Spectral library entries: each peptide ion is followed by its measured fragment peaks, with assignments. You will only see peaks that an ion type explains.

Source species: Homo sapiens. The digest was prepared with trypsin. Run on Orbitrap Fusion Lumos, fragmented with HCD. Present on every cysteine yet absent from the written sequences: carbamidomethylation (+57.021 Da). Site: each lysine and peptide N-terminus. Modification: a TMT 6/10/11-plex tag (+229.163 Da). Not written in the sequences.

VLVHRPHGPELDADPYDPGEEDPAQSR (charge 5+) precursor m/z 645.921
110.071 | 3 (imm H)
136.075 | 11 (imm Y)
155.081 | 10 (int(GP))
175.118 | 5 (y1)
185.092 | 5 (int(DP-CO))
187.071 | 4 (int(DA))
213.087 | 4 (int(DP))
230.170 | 9 (intact tag)
233.128 | 11 (int(PY-CO))
261.123 | 4 (int(PY))
262.150 | 5 (y2)
279.653 | 9 (y5 2+)
284.124 | 14 (int(GPE))
297.155 | 4 (int(PAQ))
329.239 | 7 (b1)
376.151 | 40 (int(DPY))
390.212 | 3 (y3)
413.167 | 6 (int(PGEE))
417.780 | 4 (b5 2+)
442.324 | 6 (b2)
451.265 | 9 (b10 3+)
461.246 | 8 (y4)
488.960 | 5 (b11 3+)
491.175 | 4 (int(DPYD))
527.303 | 25 (b12 3+)
527.636 | 27 (b12 3+ 13C)
528.194 | 16 (int(PGEED))
534.836 | 11 (b7 2+)
541.274 | 6 (y5-NH3)
541.392 | 6 (b3)
543.247 | 20 (y10 2+)
550.982 | 6 (b13 3+)
558.300 | 94 (y5)
563.347 | 7 (b8 2+)
589.324 | 34 (b14 3+)
589.658 | 43 (b14 3+ 13C)
673.327 | 12 (y6)
676.393 | 17 (b10 2+)
732.937 | 5 (b11 2+)
733.437 | 5 (b11 2+ 13C)
790.448 | 26 (b12 2+)
790.950 | 28 (b12 2+ 13C)
802.369 | 14 (y7)
825.968 | 9 (b13 2+)
874.474 | 5 (b14-H2O 2+)
874.972 | 9 (b14-NH3 2+)
883.481 | 83 (b14 2+)
883.982 | 100 (b14 2+ 13C)
931.411 | 8 (y8)
988.432 | 17 (y9)
1071.058 | 3 (b17 2+)
1071.551 | 6 (b17 2+ 13C)
1085.483 | 13 (y10)
Estimated probability: 99%

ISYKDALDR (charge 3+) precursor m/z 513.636
136.076 | 13 (imm Y)
158.093 | 10 (y1-NH3)
175.119 | 92 (y1)
230.171 | 49 (intact tag)
273.120 | 9 (y2-NH3)
315.260 | 13 (a1)
343.255 | 14 (b1)
430.288 | 9 (b2)
474.268 | 54 (y4)
475.807 | 9 (b4 2+)
507.635 | 10 (precursor-H2O 3+)
533.322 | 100 (b5 2+)
555.312 | 5 (y7 2+)
568.841 | 40 (b6 2+)
589.298 | 5 (y5)
598.828 | 31 (y8 2+)
625.381 | 22 (b7 2+)
682.894 | 90 (b8 2+)
723.391 | 5 (int(SYKD))
Estimated probability: 99%